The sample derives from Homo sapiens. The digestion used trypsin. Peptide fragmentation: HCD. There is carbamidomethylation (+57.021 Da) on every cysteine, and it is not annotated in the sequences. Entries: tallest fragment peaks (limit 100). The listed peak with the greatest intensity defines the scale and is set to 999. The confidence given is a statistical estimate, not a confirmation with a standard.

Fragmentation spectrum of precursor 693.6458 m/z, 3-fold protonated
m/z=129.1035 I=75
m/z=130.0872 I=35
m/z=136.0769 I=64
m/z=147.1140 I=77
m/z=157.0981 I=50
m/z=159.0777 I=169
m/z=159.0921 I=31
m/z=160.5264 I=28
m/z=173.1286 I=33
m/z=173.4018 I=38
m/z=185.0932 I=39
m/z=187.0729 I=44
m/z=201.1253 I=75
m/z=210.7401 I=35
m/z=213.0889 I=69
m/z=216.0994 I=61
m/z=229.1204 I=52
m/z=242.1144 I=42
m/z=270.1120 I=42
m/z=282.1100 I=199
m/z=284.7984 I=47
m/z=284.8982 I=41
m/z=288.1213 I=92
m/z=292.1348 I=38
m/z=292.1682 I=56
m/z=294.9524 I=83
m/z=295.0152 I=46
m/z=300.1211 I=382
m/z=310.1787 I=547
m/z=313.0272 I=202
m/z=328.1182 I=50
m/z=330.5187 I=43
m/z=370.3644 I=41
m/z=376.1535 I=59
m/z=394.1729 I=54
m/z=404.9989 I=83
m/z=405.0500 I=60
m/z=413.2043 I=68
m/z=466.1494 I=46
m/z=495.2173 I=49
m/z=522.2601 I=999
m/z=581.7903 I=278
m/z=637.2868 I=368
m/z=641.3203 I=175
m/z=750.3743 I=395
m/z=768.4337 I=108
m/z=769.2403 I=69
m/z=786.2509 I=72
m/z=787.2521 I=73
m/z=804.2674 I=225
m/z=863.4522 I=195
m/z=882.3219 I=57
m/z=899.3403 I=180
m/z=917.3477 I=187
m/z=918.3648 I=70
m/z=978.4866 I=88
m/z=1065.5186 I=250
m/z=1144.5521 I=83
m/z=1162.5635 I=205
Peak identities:
y1 147.1140
y2 310.1787
y4 522.2601
y5 637.2868
y6 750.3743
y7 863.4522
y8 978.4866
y9 1065.5186
y10 1162.5635
y10++ 581.7903
b2 187.0729
b3 288.1213
b8 804.2674
b9 917.3477
y1-H2O 129.1035
y1-NH3 130.0872
y2-H2O 292.1682
y10-H2O 1144.5521
b3-H2O 270.1120
b9-H2O 899.3403
a2 159.0777
int PS-CO 157.0981
int PS 185.0932
int DL-CO 201.1253
int DP 213.0889
int TN 216.0994
int DL 229.1204
int PSD-H2O 282.1100
int PSD 300.1211
int DPD 328.1182
int PDY 376.1535
int DLPS 413.2043
int PSDLID 641.3203
imm(Y) 136.0769
Interpretation: DATNDDGDLPSDLIDPDYK
P(correct): 99%
Next best: none close
Chemical formula: C87H131N21O38
Calculated mass: 2077.8964 Da
Mass error: +9.2 ppm
Backbone bonds with an ion: 12 of 18
Species: Homo sapiens
Observed mass: 2077.916 Da
Order not fixed by the main ion series: D1-A2, N4-D8, P16-D17